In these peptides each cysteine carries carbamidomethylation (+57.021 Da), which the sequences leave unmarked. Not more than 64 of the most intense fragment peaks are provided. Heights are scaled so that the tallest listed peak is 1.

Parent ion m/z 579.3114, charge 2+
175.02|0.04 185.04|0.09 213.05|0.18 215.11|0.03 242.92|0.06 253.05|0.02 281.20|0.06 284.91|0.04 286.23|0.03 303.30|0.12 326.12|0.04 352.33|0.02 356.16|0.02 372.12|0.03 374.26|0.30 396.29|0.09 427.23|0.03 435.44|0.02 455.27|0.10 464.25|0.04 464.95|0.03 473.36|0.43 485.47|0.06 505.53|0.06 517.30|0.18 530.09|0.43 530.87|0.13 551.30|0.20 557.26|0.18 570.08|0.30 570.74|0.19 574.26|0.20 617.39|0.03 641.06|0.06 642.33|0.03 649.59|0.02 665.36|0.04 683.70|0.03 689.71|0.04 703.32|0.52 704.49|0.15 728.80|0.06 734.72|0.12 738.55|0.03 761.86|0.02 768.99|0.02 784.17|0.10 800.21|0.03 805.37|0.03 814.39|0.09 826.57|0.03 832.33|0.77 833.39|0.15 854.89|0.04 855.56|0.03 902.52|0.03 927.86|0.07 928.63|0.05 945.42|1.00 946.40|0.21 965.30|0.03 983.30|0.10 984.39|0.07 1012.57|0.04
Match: VLLEEGE(+14.02)AQR (good)
PTMs: methylation on E7 | Chemical formula: C49H84N14O18 | Mass error: -0.5 ppm | Explained intensity: 75% | Bonds covered: 9 of 9 | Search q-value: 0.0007 | Protein: Ubiquitin-like protein 4A (UBL4A, P11441) | Location: 77-86 | Species: Homo sapiens | Observed mass: 1156.608 Da | Residues whose order the peaks leave open: none
Fragment ions: 945.42 -> y8, 832.33 -> y7, 703.32 -> y6, 530.09 -> y9²⁺, 473.36 -> y8²⁺, 570.08 -> prec-H2O²⁺, 374.26 -> y3, 946.40 -> y8 M+1, 574.26 -> y5, 557.26 -> y5-NH3, 213.05 -> b2, 517.30 -> y4, 704.49 -> y6 M+1, 833.39 -> y7 M+1, 303.30 -> y2, 455.27 -> b4, 983.30 -> b9, 784.17 -> b7, 185.04 -> a2, 814.39 -> y7-H2O, 984.39 -> b9 M+1, 175.02 -> y1, 326.12 -> b3, 427.23 -> a4, 855.56 -> b8, 352.33 -> y6²⁺, 356.16 -> y3-H2O

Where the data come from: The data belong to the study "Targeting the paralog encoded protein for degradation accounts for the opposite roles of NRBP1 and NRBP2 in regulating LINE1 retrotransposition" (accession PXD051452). The analysed material came from Homo sapiens. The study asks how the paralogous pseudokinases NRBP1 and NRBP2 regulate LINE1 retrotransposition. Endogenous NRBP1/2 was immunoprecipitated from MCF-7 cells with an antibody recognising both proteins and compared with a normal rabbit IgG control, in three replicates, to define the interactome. CHAPS lysis, anti-NRBP1/2 or IgG immunoprecipitation on Protein G Dynabeads, 4–12% Bis-Tris gel, in-gel trypsin digestion; nanoLC C18 on LTQ Orbitrap XL (TOP5) or Orbitrap Elite (TOP25), data-dependent acquisition. The sample: strain: MCF-7; material: cells; extract: immunoprecipitate, in-gel trypsin digest. Protease: trypsin. Fragment m/z values are accurate only to about 0.5.